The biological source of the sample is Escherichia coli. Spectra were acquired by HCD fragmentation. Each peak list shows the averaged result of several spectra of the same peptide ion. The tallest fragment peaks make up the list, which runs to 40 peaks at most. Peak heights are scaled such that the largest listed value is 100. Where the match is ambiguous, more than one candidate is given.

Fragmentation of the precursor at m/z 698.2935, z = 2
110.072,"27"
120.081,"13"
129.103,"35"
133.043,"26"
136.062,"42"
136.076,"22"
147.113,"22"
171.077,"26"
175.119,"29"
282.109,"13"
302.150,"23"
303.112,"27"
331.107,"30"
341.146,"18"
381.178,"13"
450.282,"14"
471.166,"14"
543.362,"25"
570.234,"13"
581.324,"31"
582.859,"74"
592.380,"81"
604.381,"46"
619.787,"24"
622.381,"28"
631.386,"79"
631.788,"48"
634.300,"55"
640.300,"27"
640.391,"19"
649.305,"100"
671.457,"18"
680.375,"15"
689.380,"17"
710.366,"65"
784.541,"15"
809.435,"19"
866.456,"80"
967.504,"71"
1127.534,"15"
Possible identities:
#1 S(ph)TC(cam)TGVEMFRK (confidence 0.50)
#2 ST(ph)C(cam)TGVEMFRK (confidence 0.50)
Ions assigned for the leading candidate:
649.305: precursor-H3PO4++
866.456: y7
967.504: y8
710.366: y5
129.103: y1-H2O
581.324: y4
331.107: b3-H3PO4
133.043: Imm-C(cam)
171.077: b2-H3PO4
147.113: y1
809.435: y6
1127.534: y9
450.282: y3
120.081: Imm-F